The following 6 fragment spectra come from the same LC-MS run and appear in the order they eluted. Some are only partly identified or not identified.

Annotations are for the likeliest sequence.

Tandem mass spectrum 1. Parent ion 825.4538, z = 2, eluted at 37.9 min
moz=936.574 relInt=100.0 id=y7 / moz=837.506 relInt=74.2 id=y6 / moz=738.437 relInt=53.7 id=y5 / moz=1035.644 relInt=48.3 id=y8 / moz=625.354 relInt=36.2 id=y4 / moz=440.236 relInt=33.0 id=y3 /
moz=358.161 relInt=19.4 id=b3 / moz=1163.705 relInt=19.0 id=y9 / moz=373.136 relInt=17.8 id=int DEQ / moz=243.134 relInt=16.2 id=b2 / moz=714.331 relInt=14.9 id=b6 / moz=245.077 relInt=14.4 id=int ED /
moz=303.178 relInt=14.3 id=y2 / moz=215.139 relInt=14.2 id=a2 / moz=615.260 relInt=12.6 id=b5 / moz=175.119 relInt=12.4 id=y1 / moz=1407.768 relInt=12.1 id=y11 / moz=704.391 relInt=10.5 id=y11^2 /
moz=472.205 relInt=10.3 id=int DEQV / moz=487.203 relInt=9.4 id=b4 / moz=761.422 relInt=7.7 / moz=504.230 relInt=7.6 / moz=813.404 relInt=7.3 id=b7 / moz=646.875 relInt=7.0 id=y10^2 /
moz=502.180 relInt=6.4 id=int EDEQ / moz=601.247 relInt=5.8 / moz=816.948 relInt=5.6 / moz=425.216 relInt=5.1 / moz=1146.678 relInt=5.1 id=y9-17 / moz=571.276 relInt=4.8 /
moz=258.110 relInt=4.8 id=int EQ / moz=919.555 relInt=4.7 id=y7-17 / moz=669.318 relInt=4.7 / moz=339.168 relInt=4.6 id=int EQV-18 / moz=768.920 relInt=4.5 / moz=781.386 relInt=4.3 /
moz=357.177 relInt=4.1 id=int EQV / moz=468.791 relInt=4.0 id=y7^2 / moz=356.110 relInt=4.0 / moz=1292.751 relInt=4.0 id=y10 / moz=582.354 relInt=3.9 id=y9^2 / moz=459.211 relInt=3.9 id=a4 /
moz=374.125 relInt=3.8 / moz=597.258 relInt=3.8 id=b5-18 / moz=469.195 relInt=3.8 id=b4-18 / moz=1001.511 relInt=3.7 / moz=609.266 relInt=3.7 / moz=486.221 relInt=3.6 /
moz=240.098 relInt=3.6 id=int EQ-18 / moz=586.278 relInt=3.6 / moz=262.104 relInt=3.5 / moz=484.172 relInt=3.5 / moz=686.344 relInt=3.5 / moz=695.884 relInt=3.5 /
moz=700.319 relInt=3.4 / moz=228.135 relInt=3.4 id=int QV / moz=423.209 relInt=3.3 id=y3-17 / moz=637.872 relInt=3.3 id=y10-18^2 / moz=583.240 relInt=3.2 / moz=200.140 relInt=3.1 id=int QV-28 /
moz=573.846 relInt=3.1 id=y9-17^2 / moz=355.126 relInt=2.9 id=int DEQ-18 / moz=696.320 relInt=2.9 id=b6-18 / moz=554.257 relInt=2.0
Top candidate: LEDEQVVVLK(+57.02)HQR
Conf.: 75%
Other contenders: none found

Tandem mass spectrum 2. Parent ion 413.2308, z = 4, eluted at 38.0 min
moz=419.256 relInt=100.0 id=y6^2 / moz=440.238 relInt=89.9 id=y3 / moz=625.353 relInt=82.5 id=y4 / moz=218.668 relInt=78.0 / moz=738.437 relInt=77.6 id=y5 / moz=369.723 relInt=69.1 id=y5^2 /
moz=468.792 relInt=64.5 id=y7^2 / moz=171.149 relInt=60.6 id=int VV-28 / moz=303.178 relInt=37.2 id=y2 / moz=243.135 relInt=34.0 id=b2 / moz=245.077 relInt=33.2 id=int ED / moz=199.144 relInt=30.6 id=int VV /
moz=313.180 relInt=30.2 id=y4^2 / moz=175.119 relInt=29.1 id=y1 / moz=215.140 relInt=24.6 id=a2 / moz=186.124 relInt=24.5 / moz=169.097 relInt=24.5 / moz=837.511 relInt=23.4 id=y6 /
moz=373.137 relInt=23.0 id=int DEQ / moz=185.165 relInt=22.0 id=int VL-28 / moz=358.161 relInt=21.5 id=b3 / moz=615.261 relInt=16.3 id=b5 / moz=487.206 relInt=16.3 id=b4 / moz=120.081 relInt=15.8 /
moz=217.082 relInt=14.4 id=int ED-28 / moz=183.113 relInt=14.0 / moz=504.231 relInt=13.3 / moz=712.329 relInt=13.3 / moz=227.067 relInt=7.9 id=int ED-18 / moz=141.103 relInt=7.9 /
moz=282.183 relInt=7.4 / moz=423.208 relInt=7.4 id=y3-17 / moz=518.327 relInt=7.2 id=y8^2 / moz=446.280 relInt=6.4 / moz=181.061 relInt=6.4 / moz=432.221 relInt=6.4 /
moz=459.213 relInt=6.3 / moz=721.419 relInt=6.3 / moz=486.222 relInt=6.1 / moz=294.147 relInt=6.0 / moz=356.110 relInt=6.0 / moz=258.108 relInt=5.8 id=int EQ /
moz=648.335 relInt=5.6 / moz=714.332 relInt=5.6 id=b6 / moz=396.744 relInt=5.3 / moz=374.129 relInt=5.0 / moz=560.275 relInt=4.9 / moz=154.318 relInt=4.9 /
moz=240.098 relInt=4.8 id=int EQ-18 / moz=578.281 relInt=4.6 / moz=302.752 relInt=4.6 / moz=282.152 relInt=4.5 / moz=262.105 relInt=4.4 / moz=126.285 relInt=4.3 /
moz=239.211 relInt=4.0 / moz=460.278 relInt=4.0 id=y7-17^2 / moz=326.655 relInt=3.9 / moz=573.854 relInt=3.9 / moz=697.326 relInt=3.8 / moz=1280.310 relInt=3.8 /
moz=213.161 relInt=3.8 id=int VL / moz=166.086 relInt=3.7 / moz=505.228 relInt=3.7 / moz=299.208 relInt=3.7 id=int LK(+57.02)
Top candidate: LEDEQVVVLK(+57.02)HQR
Conf.: 90%
Other contenders: none found
Elemental formula: C71H120N22O23

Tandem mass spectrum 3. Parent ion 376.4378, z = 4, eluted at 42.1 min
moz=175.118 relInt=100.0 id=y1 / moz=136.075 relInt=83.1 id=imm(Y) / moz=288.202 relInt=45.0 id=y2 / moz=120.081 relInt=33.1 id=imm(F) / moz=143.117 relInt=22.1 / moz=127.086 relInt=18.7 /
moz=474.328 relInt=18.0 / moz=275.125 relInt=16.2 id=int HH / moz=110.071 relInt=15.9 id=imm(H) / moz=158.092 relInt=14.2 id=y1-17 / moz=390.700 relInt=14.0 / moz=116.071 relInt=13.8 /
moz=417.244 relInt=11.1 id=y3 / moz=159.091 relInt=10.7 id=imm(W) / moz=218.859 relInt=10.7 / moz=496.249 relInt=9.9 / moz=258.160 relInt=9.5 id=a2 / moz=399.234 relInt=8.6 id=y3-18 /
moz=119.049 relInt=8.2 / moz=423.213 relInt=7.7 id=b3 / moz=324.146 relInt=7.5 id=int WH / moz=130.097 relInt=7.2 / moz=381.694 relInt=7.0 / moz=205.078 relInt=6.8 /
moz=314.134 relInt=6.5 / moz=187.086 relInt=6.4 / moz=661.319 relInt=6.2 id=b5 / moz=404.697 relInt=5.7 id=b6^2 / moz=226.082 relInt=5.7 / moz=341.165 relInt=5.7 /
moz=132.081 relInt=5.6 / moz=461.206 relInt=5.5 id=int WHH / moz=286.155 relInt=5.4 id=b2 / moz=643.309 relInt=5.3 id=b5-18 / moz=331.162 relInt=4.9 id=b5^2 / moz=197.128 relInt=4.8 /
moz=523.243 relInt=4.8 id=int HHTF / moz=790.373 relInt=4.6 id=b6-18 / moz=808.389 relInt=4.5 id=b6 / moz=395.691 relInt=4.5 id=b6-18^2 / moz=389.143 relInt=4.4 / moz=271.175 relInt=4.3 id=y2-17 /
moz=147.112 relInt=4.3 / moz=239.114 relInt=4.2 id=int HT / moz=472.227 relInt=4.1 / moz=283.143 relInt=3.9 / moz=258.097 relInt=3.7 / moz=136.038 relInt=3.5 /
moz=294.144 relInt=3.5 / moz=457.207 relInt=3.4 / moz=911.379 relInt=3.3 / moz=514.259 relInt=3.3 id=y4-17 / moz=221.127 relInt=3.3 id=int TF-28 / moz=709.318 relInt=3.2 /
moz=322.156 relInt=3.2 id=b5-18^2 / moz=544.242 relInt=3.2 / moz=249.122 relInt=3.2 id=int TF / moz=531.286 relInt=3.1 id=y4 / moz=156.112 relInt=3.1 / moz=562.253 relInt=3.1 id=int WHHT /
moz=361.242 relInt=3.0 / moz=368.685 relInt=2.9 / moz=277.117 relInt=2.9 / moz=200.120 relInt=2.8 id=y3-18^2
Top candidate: VWHHTFYNELR at M+1
Conf.: 98%
Other contenders: none found
Elemental formula: C71H96N20O17
Protein: Actin, larval muscle (Act79B, P02574)
Residues: 86-96
Taxon: Drosophila melanogaster

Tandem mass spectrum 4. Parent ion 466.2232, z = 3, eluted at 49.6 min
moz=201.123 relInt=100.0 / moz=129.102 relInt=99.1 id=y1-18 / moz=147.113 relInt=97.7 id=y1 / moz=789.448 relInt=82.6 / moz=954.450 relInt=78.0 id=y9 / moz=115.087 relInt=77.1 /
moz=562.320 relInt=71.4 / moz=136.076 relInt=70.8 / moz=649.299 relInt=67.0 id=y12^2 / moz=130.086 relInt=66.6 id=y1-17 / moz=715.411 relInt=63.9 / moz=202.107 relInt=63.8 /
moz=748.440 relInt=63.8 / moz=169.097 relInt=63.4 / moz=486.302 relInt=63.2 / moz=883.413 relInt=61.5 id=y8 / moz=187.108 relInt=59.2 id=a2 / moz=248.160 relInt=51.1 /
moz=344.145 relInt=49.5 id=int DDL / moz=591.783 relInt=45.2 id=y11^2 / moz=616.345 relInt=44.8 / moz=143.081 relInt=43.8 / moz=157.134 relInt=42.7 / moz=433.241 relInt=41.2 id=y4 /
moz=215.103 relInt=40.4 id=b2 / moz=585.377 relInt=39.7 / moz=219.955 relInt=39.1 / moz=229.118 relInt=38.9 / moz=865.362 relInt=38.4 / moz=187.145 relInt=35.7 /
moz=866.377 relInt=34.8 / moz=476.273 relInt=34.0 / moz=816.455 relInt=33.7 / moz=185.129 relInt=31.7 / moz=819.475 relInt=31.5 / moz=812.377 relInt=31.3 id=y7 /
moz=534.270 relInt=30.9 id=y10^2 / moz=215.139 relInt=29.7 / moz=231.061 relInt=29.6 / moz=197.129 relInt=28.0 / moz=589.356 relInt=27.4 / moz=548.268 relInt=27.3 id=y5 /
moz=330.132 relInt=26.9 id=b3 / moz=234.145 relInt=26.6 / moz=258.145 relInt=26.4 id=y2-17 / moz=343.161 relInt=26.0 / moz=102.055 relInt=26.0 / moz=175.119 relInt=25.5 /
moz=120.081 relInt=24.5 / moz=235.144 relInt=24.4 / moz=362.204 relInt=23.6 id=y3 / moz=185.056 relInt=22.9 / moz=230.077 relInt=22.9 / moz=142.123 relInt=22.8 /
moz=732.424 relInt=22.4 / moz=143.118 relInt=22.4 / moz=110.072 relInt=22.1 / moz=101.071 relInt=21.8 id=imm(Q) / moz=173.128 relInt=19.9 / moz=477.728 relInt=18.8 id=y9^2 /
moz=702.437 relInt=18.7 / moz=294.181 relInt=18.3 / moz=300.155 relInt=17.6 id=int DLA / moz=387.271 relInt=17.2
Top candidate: VDDLAAELDASQK, carrying a sodium ion in place of a proton (+21.982 Da) at an undetermined site
Conf.: 90%
Other contenders: none found

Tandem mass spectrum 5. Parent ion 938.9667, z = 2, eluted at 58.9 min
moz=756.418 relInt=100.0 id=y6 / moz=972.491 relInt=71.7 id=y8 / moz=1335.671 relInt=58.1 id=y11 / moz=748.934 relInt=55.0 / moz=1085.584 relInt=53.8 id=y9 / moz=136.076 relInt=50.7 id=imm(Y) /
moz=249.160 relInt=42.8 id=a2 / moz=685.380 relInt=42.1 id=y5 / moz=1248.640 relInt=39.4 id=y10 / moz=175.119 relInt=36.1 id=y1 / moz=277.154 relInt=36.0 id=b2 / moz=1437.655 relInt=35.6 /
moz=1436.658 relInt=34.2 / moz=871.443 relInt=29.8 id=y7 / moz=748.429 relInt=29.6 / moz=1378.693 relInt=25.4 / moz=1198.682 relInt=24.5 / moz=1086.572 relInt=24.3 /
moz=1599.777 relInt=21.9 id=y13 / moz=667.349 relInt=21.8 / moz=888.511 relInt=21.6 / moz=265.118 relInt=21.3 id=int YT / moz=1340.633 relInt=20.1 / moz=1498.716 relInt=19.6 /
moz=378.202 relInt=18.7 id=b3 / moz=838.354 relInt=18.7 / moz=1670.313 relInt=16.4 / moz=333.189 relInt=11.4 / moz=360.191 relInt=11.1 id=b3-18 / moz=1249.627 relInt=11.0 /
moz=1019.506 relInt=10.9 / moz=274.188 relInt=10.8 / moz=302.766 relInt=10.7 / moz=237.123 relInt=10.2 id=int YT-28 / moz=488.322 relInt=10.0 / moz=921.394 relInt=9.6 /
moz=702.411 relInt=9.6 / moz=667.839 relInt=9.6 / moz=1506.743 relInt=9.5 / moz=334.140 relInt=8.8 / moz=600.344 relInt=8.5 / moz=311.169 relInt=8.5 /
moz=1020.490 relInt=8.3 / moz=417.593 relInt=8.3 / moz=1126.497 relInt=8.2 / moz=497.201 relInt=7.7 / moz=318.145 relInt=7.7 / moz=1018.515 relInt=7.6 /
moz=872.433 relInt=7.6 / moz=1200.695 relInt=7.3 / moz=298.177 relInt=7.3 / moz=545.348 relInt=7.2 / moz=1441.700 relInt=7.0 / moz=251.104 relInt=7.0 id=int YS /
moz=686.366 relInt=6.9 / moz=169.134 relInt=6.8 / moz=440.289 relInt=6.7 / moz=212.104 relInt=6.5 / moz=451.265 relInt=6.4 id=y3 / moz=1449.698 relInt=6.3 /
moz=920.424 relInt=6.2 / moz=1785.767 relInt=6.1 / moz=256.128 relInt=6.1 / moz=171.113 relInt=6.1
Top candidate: IYTYSYLTDAPHYLR at M+1
Conf.: 99%
Other contenders: none found
Elemental formula: C89H126N20O25

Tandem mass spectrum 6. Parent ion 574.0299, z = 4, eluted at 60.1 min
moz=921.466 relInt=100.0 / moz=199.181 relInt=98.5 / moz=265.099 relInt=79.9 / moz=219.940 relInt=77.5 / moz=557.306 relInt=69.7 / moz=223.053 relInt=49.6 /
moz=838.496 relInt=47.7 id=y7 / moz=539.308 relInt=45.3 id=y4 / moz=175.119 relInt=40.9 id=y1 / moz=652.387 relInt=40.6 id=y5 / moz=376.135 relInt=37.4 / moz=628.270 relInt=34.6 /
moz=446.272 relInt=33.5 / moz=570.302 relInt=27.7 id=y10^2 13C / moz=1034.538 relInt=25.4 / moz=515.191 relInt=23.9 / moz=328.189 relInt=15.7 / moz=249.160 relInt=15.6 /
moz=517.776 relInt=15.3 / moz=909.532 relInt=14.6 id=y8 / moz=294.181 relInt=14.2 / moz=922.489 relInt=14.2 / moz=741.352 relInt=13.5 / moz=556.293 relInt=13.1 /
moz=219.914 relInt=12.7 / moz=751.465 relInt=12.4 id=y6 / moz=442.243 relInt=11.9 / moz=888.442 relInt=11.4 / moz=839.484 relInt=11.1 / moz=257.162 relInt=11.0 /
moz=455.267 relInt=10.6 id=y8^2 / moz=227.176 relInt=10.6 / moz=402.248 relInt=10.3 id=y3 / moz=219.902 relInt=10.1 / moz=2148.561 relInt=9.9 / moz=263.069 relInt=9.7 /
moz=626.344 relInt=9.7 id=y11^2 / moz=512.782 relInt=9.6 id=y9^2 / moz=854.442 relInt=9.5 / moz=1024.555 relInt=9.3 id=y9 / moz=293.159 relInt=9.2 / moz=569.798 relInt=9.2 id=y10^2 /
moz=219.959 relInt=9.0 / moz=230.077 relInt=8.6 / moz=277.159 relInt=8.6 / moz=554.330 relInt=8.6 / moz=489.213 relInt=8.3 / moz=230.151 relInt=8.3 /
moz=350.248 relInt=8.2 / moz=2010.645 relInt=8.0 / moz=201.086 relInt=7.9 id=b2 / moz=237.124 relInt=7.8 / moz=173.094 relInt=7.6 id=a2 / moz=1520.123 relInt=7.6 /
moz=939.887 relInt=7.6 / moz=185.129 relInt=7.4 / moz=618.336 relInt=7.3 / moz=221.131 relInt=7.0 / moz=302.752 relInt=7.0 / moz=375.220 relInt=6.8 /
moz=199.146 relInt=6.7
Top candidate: AEDM(+15.99)SNLTYLNDASVLHNLR at M+1
Conf.: 98%
Other contenders: none found
Elemental formula: C96H154N28O35S

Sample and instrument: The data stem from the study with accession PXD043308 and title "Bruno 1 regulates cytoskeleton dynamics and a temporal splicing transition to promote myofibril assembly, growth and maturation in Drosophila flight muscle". The sample was sourced from Drosophila melanogaster. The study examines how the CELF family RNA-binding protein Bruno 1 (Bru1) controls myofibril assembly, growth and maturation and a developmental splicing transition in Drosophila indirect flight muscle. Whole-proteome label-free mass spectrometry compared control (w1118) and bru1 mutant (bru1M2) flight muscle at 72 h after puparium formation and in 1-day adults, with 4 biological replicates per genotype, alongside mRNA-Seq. Recorded for this sample: material: flight muscle. The enzyme used for digestion was trypsin. The fragmentation method was HCD, and the measurements were made on Q Exactive HF.